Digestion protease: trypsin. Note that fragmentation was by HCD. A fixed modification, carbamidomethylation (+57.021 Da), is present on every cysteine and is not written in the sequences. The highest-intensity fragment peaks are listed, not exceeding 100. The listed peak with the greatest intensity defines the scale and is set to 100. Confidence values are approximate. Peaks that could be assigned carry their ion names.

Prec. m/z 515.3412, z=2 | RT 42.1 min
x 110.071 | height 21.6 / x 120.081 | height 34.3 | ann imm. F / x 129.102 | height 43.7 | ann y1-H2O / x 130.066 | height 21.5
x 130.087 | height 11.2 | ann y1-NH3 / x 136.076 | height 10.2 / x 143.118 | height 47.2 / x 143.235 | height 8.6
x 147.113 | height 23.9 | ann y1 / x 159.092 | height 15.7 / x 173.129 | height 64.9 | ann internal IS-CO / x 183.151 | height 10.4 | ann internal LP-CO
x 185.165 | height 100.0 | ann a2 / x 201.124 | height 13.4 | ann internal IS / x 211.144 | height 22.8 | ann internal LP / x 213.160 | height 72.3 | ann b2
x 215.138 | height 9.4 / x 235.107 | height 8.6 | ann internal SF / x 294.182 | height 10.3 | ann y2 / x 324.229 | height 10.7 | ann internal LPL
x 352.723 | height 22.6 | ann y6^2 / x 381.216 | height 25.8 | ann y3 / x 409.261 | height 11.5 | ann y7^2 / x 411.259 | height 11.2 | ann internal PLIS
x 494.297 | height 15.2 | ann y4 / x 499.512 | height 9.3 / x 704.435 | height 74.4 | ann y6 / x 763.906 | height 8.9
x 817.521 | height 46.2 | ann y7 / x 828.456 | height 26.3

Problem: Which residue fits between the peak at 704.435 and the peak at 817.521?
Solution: Spacing 113.086 -> leucine or isoleucine (L/I), residue mass 113.084.

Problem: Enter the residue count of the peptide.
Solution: Its length is 9 residues.

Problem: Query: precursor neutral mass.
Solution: It comes to 1028.668 Da, via (m/z − 1.00728) × 2.

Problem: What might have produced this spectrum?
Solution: IVLPLISFK [near certain, 99%]

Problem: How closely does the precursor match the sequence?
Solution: Theoretical m/z = 515.3390, thus error = +4.3 ppm.

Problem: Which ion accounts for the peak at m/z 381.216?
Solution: The ion observed at m/z 381.216 is y3. It represents the last 3 residues (SFK), charge 1+.

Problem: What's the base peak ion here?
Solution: Ion: a2. m/z: 185.165. Corresponds to the first 2 residues (IV), charge 1+, minus CO.